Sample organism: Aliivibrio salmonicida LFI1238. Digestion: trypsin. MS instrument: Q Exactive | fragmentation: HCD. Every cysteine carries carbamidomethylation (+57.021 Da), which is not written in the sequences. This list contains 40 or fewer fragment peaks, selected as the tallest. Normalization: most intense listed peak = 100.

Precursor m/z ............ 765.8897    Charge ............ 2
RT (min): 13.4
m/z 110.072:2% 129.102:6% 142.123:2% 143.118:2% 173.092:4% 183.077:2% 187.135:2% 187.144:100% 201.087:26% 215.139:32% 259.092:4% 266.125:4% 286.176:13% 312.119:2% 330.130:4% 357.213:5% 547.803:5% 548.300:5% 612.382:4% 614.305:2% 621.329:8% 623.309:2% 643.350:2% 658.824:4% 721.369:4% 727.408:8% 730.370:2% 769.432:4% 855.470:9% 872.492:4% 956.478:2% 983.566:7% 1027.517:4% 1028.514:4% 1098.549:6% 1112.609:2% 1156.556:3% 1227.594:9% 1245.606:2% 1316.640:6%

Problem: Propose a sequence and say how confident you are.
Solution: TIAAVRDQKEEAEA, 0.99

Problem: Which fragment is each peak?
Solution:
y11 1245.606
y11^2 623.309
y12 1316.640
y12^2 658.824
b2 215.139
b3 286.176
b4 357.213
b6 612.382
b7 727.408
b8 855.470
b9 983.566
b10 1112.609
b11^2 621.329
b13^2 721.369
y2-H2O 201.087
y10-H2O 1156.556
y11-H2O 1227.594
y11-H2O^2 614.305
b10-H2O^2 547.803
b10-NH3^2 548.300
a2 187.144
internal EE 259.092
internal EEA-H2O 312.119
internal EEA 330.130

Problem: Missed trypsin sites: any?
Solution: 2, namely after R6 and K9.